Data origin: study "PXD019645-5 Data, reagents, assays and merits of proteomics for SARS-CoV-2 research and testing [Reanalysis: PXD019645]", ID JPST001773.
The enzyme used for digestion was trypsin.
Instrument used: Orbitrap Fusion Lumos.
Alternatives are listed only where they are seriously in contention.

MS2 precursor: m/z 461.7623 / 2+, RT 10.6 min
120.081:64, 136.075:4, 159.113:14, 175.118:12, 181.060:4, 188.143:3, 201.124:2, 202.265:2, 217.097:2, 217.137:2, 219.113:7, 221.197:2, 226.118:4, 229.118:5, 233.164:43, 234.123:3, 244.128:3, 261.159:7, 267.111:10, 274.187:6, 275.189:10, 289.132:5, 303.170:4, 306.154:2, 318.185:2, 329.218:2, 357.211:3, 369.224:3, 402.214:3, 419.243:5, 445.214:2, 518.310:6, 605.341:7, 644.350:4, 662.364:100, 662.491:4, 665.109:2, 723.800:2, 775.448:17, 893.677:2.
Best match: FLGSVIMR 99%
Mods: none; Calculated monoisotopic mass: 921.5106 Da; Mass error: -0.6 ppm; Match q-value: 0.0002; Order not fixed by the main ion series: none
Peak identities: 175.118 -> y1+ | 306.154 -> y2+ | 419.243 -> y3+ | 518.310 -> y4+ | 605.341 -> y5+ | 303.170 -> y5++ | 662.364 -> y6+ | 775.448 -> y7+ | 261.159 -> b2+ | 318.185 -> b3+ | 289.132 -> y2-NH3+ | 402.214 -> y3-NH3+ | 644.350 -> y6-H2O+ | 233.164 -> a2+ | 226.118 -> internal GSV-H2O | 244.128 -> internal GSV | 357.211 -> internal LGSV | 120.081 -> immonium F